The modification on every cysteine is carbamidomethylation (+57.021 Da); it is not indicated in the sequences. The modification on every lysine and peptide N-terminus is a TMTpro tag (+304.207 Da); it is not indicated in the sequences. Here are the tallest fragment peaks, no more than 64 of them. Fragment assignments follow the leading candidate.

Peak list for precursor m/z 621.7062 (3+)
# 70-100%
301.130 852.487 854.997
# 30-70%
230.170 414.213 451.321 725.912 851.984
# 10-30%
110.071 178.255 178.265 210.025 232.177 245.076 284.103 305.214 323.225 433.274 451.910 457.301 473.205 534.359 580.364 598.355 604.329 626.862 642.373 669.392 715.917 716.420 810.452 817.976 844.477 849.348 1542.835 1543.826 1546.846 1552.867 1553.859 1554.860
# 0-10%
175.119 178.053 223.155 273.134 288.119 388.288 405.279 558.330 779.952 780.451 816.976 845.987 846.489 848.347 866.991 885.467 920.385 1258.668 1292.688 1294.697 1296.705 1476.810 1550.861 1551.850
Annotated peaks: 305.214 cleaved tag; 405.279 a1; 433.274 b1; 451.321 y1; 580.364 y2; 604.329 b3-NH3; 642.373 b6++; 715.917 y7++; 716.420 y7++ 13C; 810.452 y4
ID: QSTKTEEK
Probability correct: 0.90
Also possible: -
Monoisotopic mass: 1862.0931 Da | Precursor mass error: +2.0 ppm | Share of listed intensity explained: 15% | Bond coverage: 4 of 7 | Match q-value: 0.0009 | Source protein: Actin-binding LIM protein 1 (Ablim1, Q8K4G5) | Location: 338-345 | Organism: Mus musculus

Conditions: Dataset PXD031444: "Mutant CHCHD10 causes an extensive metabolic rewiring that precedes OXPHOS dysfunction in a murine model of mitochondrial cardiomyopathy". Sampled organism(s): Mus musculus. Recorded for this sample: material: heart. Enzyme used for proteolysis: trypsin. Instrument used: Orbitrap Fusion Lumos. Fragmentation used: HCD.